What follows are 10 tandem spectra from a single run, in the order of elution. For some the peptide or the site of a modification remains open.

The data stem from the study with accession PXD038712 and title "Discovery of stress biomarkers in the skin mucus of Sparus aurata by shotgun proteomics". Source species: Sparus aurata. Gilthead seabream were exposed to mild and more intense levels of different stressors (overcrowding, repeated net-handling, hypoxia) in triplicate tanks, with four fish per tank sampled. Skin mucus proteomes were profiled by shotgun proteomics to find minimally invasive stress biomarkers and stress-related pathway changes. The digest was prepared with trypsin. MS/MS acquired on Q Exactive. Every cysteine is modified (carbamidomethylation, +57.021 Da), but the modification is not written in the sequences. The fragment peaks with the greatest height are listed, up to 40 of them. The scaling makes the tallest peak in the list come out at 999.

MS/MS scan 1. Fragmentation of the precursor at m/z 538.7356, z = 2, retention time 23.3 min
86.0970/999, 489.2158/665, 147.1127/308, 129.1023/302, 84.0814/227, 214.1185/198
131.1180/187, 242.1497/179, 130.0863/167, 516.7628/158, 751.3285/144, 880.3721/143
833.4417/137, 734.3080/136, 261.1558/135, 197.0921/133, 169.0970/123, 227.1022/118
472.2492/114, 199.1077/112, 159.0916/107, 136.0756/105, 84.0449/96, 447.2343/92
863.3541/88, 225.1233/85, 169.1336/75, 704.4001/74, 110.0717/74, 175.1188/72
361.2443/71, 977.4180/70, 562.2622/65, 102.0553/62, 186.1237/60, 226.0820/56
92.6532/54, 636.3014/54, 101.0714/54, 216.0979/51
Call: VNEGDDWNK
Probability: 99%
Chemical formula: C45H65N13O18
Source protein: SERPINE1 mRNA binding protein 1a (SERBP1, A0A671W122)
Neutral mass: 1075.457 Da
Residues the ladder does not order: V1-N2, G4-D5
Ion assignments: {"84.0449": "imm E-H2O", "84.0814": "imm K-NH3", "102.0553": "imm E", "129.1023": "y1-H2O", "130.0863": "y1-NH3", "147.1127": "y1", "159.0916": "imm W", "186.1237": "a2", "197.0921": "b2-NH3", "214.1185": "b2", "261.1558": "y2", "447.2343": "y3", "562.2622": "y4", "734.3080": "y6", "863.3541": "y7"}

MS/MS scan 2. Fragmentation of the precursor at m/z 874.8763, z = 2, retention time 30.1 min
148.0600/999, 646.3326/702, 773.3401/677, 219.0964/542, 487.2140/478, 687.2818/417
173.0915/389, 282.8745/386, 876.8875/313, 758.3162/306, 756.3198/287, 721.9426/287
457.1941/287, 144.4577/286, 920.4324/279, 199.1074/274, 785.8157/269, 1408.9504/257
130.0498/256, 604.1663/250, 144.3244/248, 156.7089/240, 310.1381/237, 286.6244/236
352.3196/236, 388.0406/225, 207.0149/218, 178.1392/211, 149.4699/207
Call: TAENATGQPTEETEAAE
Probability: 90%
Chemical formula: C69H109N19O34
Source protein: Proliferation-associated 2G4, a (PA2G4, A0A671WCM6)
Neutral mass: 1747.738 Da
Residues the ladder does not order: T1-A2, E3-A5, T6-Q8, P9-A15
Ion assignments: {"130.0498": "y1-H2O", "148.0600": "y1", "173.0915": "b2", "219.0964": "y2", "457.1941": "int(PTEE)", "487.2140": "b5", "687.2818": "int(PTEETE)", "756.3198": "b8-NH3", "773.3401": "b8"}

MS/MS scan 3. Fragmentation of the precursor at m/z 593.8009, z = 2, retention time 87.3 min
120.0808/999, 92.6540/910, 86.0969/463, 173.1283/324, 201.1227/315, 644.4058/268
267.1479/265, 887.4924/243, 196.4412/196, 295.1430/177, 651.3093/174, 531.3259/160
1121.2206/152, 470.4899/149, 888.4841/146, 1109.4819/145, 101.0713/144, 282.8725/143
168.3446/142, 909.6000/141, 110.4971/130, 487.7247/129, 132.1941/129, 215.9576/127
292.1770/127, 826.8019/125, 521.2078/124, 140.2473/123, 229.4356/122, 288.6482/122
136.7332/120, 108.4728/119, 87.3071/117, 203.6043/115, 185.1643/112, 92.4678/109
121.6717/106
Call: FFQLCGLSSK
Probability: 60%
Neutral mass: 1185.587 Da
Ion assignments: {"86.0969": "imm L/I", "101.0713": "imm Q", "120.0808": "imm F", "267.1479": "a2", "295.1430": "b2", "651.3093": "y6"}

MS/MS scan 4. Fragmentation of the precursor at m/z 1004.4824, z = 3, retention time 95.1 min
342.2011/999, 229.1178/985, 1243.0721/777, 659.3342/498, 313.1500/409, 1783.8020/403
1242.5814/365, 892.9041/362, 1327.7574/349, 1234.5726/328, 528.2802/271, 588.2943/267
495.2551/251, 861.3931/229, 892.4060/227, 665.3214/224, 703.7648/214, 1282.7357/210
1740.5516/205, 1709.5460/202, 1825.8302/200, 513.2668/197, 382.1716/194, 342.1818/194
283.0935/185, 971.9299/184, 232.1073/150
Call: DILWPNTSLSTPVQASSSEHSDAPSQEK
Probability: 90%
Chemical formula: C128H199N35O49
Source protein: Caspase-8-like (LOC115573378, A0A671WWF6)
Neutral mass: 3010.425 Da
Residues the ladder does not order: D1-I2, P5-T11, P12-H20, S21-D22, P24-K28
Ion assignments: {"229.1178": "b2", "313.1500": "int(PNT)", "342.2011": "b3", "513.2668": "int(PNTSL)", "528.2802": "b4", "588.2943": "y5", "659.3342": "y6", "861.3931": "y8", "892.4060": "y17(2+)", "892.9041": "y17(2+)+i", "1242.5814": "y24(2+)", "1783.8020": "y17"}

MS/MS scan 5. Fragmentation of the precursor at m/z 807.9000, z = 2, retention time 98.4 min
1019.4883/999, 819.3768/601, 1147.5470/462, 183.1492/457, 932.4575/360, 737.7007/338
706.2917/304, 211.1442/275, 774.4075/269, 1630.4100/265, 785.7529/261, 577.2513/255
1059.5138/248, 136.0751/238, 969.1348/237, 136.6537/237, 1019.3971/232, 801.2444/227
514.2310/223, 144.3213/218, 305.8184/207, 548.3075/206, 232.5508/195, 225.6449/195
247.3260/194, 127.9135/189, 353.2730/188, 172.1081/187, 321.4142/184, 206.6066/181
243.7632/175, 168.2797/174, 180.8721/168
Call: EGAPLQSLLEACGNR
Probability: 90%
Chemical formula: C66H111N21O24S
Neutral mass: 1613.785 Da
Residues the ladder does not order: E1-L5, A11-R15
Ion assignments: {"577.2513": "y5", "706.2917": "y6", "819.3768": "y7", "932.4575": "y8", "1019.4883": "y9", "1147.5470": "y10"}

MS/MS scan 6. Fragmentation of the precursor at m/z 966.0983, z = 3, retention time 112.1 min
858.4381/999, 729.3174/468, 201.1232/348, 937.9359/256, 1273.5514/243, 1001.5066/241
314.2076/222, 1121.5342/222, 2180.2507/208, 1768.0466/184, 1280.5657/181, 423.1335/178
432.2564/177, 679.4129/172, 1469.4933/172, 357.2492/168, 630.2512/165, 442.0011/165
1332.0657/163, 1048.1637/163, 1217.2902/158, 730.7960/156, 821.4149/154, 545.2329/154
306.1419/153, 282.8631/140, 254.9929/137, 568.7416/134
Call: YEEHAVPNAFDITECFDPNSQTGVR
Probability: 90%
Chemical formula: C125H182N34O44S
Source protein: Histamine N-methyltransferase (hnmt, A0A671XNE4)
Neutral mass: 2895.273 Da
Residues the ladder does not order: Y1-A5, P7-D11, I12-E14, C15-D17, P18-Q21, T22-R25
Ion assignments: {"423.1335": "int(CFD)", "432.2564": "y4", "545.2329": "int(PNAFD)", "630.2512": "b5", "729.3174": "b6", "858.4381": "y8", "1273.5514": "b11", "1280.5657": "y11"}

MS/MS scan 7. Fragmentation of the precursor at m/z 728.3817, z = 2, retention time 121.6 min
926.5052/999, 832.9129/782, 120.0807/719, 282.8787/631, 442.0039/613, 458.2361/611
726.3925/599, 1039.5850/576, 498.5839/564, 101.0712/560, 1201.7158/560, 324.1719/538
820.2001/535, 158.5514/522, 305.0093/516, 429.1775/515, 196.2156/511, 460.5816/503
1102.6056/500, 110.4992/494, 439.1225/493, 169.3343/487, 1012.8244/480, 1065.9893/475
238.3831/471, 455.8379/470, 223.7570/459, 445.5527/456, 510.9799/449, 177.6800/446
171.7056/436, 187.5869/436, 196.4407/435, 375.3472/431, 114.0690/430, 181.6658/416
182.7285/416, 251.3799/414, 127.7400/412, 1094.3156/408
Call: SSQNLSIFLGSFR
Probability: 90%
Chemical formula: C65H102N18O20
Source protein: Diaphanous related formin 1 (DIAPH1, A0A671UCZ0)
Neutral mass: 1454.749 Da
Residues the ladder does not order: S1-N4, S6-I7, F8-R13
Ion assignments: {"101.0712": "imm Q", "120.0807": "imm F", "726.3925": "y6", "926.5052": "y8", "1039.5850": "y9"}

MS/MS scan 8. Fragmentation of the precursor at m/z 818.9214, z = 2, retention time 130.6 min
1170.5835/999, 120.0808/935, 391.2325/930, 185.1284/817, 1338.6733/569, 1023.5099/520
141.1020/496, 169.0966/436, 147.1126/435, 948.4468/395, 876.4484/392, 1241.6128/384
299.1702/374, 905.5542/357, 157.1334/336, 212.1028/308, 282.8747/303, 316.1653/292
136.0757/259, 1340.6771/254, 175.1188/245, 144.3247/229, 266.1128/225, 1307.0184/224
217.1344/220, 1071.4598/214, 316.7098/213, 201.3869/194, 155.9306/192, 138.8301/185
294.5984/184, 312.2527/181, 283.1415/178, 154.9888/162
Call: IANPAFFEDLQPFK
Probability: 99%
Chemical formula: C79H113N17O21
Source protein: Calnexin (CANX, A0A671UDM8)
Neutral mass: 1635.828 Da
Residues the ladder does not order: I1-A2, E8-Q11, P12-F13
Ion assignments: {"120.0808": "imm F", "141.1020": "int(PA-CO)", "147.1126": "y1", "157.1334": "a2", "169.0966": "int(PA)", "185.1284": "b2", "212.1028": "int(NP)", "283.1415": "int(ANP)", "299.1702": "b3", "316.1653": "int(PAF)", "391.2325": "y3", "876.4484": "y7", "1023.5099": "y8", "1170.5835": "y9", "1241.6128": "y10", "1338.6733": "y11"}

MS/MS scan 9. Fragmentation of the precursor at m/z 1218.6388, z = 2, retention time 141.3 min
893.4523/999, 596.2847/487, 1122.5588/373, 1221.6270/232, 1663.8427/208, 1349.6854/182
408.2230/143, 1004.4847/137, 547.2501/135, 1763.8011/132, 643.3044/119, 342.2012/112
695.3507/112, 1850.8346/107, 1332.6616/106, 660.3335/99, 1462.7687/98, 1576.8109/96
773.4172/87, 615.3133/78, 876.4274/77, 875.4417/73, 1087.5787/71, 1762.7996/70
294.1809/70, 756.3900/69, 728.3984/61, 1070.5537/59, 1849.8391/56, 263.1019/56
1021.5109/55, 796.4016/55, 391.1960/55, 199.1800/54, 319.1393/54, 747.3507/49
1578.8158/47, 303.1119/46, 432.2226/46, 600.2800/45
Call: LLDFGNLSNLQVTQPTVGMNFK
Probability: 99%
Chemical formula: C109H174N28O33S
Source protein: Small ribosomal subunit protein eS17 (RPS17, A0A671TLV1)
Neutral mass: 2435.263 Da
Residues the ladder does not order: L1-D3, F4-N6, G18-M19, F21-K22
Ion assignments: {"199.1800": "a2", "263.1019": "int(DF)", "294.1809": "y2", "303.1119": "int(GMN)", "319.1393": "int(FGN)", "342.2012": "b3", "391.1960": "y3-NH3", "408.2230": "y3", "432.2226": "int(FGNL)", "596.2847": "y5", "600.2800": "int(PTVGMN)", "643.3044": "b6-NH3", "660.3335": "b6", "695.3507": "y6", "756.3900": "b7-NH3", "773.4172": "b7", "796.4016": "y7", "875.4417": "y8-H2O", "876.4274": "y8-NH3", "893.4523": "y8", "1004.4847": "y9-NH3", "1021.5109": "y9", "1070.5537": "b10-NH3", "1087.5787": "b10", "1122.5588": "y10", "1221.6270": "y11", "1332.6616": "y12-NH3", "1349.6854": "y12", "1462.7687": "y13", "1576.8109": "y14", "1663.8427": "y15"}

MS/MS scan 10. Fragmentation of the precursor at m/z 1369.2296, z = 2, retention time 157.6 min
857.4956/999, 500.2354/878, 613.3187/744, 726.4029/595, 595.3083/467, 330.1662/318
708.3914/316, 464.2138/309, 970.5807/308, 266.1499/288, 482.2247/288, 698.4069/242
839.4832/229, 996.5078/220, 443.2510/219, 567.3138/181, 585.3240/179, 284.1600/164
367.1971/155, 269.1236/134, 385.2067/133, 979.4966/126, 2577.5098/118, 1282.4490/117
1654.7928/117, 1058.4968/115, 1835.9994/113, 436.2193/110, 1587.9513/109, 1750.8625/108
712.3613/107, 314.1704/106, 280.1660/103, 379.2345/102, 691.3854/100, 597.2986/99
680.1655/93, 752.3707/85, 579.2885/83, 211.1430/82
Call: GNPVTQTANIESELAELLPSVTDLLL
Probability: 60%
Neutral mass: 2736.445 Da
Ion assignments: {"266.1499": "int(PSV-H2O)", "269.1236": "b3", "284.1600": "int(PSV)", "314.1704": "int(ELA)", "330.1662": "int(IES)", "385.2067": "int(PSVT)", "443.2510": "int(TDLL)", "500.2354": "int(PSVTD)", "579.2885": "b6-H2O", "597.2986": "b6", "613.3187": "int(PSVTDL)", "839.4832": "y8-H2O", "857.4956": "y8", "970.5807": "y9", "996.5078": "b10", "1654.7928": "b16"}